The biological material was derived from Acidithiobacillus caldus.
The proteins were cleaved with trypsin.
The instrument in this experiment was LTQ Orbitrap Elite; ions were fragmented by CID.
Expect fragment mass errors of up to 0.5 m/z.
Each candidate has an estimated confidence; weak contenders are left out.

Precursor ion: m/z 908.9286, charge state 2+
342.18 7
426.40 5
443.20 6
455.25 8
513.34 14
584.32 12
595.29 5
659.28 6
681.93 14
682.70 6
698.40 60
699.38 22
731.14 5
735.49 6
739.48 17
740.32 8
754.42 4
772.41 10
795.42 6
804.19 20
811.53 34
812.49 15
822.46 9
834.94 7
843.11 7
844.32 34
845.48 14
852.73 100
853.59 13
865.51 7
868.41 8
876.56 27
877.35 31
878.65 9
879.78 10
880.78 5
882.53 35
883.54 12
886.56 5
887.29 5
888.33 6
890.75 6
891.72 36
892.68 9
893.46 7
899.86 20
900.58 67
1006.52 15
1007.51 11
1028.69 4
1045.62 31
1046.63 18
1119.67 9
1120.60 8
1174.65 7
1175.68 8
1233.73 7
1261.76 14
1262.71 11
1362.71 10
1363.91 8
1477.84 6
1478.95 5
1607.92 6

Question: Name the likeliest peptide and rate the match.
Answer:
* IPEDTSEYAINASNHR | near certain

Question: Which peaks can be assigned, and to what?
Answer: 426.40 y(3), 455.25 b(4), 513.34 y(4), 584.32 y(5), 681.93 y(12)++, 698.40 y(6), 699.38 y(6) isotope, 739.48 y(13)++, 754.42 b(7)-H2O, 772.41 b(7), 804.19 y(14)++, 811.53 y(7), 812.49 y(7) isotope, 852.73 y(15)++, 865.51 y(8)-NH3, 882.53 y(8), 883.54 y(8) isotope, 899.86 precursor-H2O++, 1006.52 b(9), 1007.51 b(9) isotope, 1028.69 y(9)-NH3, 1045.62 y(9), 1046.63 y(9) isotope, 1119.67 b(10), 1120.60 b(10) isotope, 1174.65 y(10), 1233.73 b(11), 1261.76 y(11), 1262.71 y(11) isotope, 1362.71 y(12)

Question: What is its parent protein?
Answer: Fructose-1,6-bisphosphatase class 1 (fbp, A0A1E7YKW4), residues 199 to 214.